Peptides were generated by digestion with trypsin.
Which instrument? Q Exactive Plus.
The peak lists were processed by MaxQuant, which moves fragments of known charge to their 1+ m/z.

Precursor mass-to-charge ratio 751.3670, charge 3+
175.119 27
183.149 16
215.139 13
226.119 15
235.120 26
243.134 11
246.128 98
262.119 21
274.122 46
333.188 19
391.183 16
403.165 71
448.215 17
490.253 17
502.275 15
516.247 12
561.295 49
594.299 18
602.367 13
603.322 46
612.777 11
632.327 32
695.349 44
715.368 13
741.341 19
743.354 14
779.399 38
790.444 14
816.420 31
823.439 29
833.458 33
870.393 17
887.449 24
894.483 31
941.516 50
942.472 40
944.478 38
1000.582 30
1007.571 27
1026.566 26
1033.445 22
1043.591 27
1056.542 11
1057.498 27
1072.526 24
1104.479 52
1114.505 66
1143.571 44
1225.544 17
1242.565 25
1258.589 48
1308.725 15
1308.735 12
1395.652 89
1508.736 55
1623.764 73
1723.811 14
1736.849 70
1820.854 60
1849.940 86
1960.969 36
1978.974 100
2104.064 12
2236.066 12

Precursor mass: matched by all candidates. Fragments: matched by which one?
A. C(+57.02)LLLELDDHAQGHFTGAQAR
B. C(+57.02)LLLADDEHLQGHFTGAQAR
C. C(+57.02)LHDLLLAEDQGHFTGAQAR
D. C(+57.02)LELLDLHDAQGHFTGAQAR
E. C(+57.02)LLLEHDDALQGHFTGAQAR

The answer is C(+57.02)LELLDLHDAQGHFTGAQAR, option D. Tally of matched b and y ions: 11 for A, 8 for B, 8 for C, 17 for D and 9 for E.

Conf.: firm, 99%
Annotated peaks: 175.119 y1, 215.139 int LE-CO, 243.134 int LE, 246.128 a2, 274.122 b2, 403.165 b3, 502.275 y5, 516.247 b4, 603.322 y6, 887.449 y8, 944.478 y9, 1072.526 y10, 1143.571 y11, 1258.589 y12, 1395.652 y13, 1508.736 y14, 1623.764 y15, 1736.849 y16, 1849.940 y17, 1960.969 y18-H2O, 1978.974 y18